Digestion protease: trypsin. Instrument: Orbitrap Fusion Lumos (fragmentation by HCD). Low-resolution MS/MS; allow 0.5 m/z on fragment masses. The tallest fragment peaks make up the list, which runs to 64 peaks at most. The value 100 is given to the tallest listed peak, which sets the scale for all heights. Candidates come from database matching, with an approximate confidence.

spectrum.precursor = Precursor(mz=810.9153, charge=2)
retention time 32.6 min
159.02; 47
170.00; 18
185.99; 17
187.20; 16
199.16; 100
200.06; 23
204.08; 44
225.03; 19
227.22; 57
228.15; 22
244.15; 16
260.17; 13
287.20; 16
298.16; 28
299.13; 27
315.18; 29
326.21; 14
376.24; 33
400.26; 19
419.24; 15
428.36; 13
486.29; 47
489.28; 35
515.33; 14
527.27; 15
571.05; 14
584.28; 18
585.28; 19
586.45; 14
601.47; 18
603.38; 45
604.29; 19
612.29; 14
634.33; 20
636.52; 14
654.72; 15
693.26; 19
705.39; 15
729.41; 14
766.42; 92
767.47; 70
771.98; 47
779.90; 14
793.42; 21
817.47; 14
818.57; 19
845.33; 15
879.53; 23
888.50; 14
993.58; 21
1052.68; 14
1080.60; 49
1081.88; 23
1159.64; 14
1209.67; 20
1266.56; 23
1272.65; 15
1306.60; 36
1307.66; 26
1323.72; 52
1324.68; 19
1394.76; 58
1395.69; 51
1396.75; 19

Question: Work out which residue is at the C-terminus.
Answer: Lysine, written K.

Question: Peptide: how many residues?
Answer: 16 residues.

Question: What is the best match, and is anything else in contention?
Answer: LLAGGESNIYNLGDGK
Confidence: 99%
Other candidates: -

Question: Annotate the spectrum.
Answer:
199.16 → a2
204.08 → y2
227.22 → b2
298.16 → b3
376.24 → y4
489.28 → y5
585.28 → y6-H2O
603.38 → y6
604.29 → y6 iso1
766.42 → y7
879.53 → y8
993.58 → y9
1080.60 → y10
1209.67 → y11
1266.56 → y12
1306.60 → y13-NH3
1307.66 → y13-NH3 iso1
1323.72 → y13
1324.68 → y13 iso1
1394.76 → y14
1395.69 → y14 iso1

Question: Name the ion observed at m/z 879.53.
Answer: The ion at m/z 879.53 is y8, corresponding to the last 8 residues (IYNLGDGK), charge 1+.